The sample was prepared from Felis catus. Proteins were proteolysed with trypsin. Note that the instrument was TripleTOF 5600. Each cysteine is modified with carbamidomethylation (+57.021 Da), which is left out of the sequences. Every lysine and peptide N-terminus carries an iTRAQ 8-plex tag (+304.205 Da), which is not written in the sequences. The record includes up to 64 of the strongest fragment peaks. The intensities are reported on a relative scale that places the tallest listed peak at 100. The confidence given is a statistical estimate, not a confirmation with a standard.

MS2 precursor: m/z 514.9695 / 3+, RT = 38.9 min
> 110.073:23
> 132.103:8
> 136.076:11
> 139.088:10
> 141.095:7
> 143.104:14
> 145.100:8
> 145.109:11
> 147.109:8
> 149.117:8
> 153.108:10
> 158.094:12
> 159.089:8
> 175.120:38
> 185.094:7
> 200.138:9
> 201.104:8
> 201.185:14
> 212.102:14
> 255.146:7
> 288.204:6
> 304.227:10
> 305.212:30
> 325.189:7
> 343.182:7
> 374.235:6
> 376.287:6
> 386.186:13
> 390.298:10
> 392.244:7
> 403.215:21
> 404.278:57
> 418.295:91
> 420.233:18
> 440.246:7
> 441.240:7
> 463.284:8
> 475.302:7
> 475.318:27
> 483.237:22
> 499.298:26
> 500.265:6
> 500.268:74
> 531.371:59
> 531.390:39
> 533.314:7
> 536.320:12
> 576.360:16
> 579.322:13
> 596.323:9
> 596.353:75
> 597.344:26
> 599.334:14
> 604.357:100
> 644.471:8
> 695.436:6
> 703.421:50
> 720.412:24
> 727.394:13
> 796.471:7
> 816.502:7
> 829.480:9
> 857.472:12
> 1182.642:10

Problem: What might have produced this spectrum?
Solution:
  VAEVLQVPPMR: firm, 99%

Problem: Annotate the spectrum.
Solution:
- y1 +R, 175.120
- y3 +PM, 403.215
- y4 +P, 500.265
- y5 +V, 599.334
- y6 +Q, 727.394
- b1 +V, 404.278
- b2 +A, 475.318
- b3 +E, 604.357
- b4 +V, 703.421
- b5 +L, 816.502
- y1-NH3, 158.094
- y3-NH3, 386.186
- y4-NH3, 483.237
- a1, 376.287
- a3, 576.360
- int(QVP), 325.189
- intact tag, 305.212

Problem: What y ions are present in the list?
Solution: y1, y3, y4, y5 and y6.